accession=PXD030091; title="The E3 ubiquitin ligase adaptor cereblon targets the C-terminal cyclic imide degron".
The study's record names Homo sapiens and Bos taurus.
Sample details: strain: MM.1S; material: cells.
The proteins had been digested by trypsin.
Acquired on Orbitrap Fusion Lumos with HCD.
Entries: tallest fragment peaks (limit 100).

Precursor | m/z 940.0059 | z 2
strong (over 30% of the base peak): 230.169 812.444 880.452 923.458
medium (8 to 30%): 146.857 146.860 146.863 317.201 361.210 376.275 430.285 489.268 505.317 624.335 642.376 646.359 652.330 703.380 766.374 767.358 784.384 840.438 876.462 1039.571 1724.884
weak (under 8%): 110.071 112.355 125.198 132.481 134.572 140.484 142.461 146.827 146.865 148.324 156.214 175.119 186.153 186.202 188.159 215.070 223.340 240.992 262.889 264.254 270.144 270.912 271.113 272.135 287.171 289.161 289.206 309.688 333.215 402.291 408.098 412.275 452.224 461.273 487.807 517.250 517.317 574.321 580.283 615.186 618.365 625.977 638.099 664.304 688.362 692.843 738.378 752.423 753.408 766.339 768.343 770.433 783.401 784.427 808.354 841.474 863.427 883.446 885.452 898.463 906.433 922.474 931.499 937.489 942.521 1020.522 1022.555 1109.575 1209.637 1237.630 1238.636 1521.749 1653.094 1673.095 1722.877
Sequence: (tmt)-SLSEGHPTAQHEK(tmt)
P(correct): 99%
Close rivals: none
Modified residues: a TMT 6/10/11-plex tag on the N-terminus and a TMT 6/10/11-plex tag on K13
Elemental formula: C75[13C]8H133N21[15N]2O26
Calculated monoisotopic mass: 1878.0001 Da
Precursor mass error: -1.5 ppm
Fragment ions: 110.071 = Imm-H; 230.169 = cleaved tag; 270.144 = int(PTA); 289.206 = a1; 317.201 = b1; 376.275 = y1; 402.291 = a2; 412.275 = b2-H2O; 430.285 = b2; 505.317 = y2; 517.317 = b3; 618.365 = a4; 642.376 = y3; 646.359 = b4; 664.304 = int(PTAQHE); 703.380 = b5; 752.423 = y4-H2O; 753.408 = y4-NH3; 770.433 = y4; 812.444 = a6; 840.438 = b6; 841.474 = y5; 931.499 = precursor-NH3(2+); 937.489 = b7; 942.521 = y6; 1020.522 = b8-H2O; 1039.571 = y7; 1109.575 = b9; 1209.637 = a10; 1237.630 = b10; 1238.636 = b10 13C